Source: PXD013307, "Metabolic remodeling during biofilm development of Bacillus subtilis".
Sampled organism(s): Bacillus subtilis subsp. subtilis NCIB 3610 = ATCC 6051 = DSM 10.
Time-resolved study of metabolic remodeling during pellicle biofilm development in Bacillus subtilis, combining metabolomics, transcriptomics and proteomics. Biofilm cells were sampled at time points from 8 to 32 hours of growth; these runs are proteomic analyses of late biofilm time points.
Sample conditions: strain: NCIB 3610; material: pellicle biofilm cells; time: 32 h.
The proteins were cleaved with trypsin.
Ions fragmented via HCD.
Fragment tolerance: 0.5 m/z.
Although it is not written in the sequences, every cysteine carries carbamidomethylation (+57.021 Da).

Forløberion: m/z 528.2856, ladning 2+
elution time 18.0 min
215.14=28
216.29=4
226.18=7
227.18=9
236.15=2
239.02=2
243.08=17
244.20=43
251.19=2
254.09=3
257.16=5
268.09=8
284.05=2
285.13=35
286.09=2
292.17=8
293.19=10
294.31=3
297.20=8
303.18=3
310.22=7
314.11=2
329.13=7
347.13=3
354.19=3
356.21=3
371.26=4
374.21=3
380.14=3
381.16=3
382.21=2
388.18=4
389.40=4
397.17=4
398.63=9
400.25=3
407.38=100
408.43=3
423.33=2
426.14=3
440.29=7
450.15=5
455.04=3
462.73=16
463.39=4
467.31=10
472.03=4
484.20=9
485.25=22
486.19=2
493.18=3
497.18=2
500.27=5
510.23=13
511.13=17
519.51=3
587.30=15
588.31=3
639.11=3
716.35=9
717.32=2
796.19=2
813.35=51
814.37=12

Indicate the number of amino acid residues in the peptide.
Residue count: 8.

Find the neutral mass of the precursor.
1054.557 Da = 2 × (m/z − 1.00728).

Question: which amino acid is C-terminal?
R, that is, arginine.

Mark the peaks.
303.18 -> y2; 440.29 -> y3; 587.30 -> y4; 716.35 -> y5; 813.35 -> y6; 407.38 -> y6^2+; 243.08 -> b2; 285.13 -> y2-H2O; 462.73 -> y7-H2O^2+; 215.14 -> a2; 717.32 -> y5 isotope; 814.37 -> y6 isotope

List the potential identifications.
IEPEFHKR (99%)

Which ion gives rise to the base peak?
m/z 407.38: y6^2+, the last 6 residues (PEFHKR), charge 2+.

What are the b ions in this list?
b2.

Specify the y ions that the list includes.
y2, y3, y4, y5 and y6.

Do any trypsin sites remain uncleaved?
1 (after K7).